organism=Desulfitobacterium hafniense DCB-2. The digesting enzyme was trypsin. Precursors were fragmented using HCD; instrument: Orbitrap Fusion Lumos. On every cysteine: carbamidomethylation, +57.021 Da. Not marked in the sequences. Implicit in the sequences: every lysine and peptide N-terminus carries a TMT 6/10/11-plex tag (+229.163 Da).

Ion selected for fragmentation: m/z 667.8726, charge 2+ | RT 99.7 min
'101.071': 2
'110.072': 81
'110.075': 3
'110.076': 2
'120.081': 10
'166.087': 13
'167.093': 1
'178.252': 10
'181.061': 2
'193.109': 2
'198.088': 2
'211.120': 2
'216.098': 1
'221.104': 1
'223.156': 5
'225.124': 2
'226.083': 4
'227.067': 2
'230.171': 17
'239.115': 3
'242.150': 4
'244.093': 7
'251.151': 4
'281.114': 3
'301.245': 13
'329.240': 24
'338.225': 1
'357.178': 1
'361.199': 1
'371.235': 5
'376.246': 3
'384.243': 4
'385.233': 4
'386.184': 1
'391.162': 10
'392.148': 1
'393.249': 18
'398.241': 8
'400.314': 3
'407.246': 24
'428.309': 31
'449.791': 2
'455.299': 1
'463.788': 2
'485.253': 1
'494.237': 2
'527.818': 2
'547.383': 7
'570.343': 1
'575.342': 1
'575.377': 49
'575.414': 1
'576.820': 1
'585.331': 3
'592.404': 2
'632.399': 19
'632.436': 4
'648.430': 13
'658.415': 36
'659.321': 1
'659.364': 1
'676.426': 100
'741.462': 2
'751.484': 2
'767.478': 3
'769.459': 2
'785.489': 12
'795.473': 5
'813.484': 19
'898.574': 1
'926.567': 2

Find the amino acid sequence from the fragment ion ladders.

For the precursor at m/z 667.8726 in charge state 2+, the neutral mass is 1333.731 Da.

y series, read from the C-terminus, beginning at water plus a proton (19.018):
y1 166.087: +147.069 = F
y2 281.114: +115.027 = D
y? 659.321: +378.207 = a stretch that the mass alone does not identify
Difference between MH+ and the last y ion: 675.42 = a stretch that the mass alone does not identify

The b ions, taken from the N-terminus, build up from a proton (1.007):
b1 329.240: +328.233 = V with the terminal +229.16
b2 428.309: +99.069 = V
b3 575.377: +147.068 = F
b4 676.426: +101.049 = T
b5 813.484: +137.058 = H
b6 926.567: +113.083 = L/I
Between the last b ion and the whole peptide (MH+ - H2O): 390.16 = a stretch that the mass alone does not identify

b 926.567 plus y 281.114 differs from the neutral mass plus two protons by 128.06 = Q

The matched sequence, VVFTHIQDF, has a theoretical mass of 1333.723 Da. The mass differences alone cannot distinguish L from I.

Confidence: very strong
Assignments:
- y1, 166.09
- y2, 281.11
- y5, 659.32
- b1, 329.24
- b2, 428.31
- b3, 575.38
- b4, 676.43
- b5, 813.48
- b5++, 407.25
- b6, 926.57
- b6++, 463.79
- b7++, 527.82
- b8++, 585.33
- y3-H2O, 391.16
- y3-NH3, 392.15
- b4-H2O, 658.42
- b5-H2O, 795.47
- b5-H2O++, 398.24
- b8-NH3++, 576.82
- a1, 301.25
- a2, 400.31
- a3, 547.38
- a4, 648.43
- a5, 785.49
- a6, 898.57
- precursor-NH3++, 659.36
- internal-TH-CO, 211.12
- internal-QD-CO, 216.10
- internal-TH-H2O, 221.10
- internal-HI-CO, 223.16
- internal-TH, 239.12
- internal-IQ, 242.15
- internal-QD, 244.09
- internal-HI, 251.15
- internal-IQD, 357.18
- internal-FTH, 386.18
- internal-VFTH, 485.25
- internal-HIQD, 494.24
- imm Q, 101.07
- imm H, 110.07
- imm F, 120.08
- whole tag, 230.17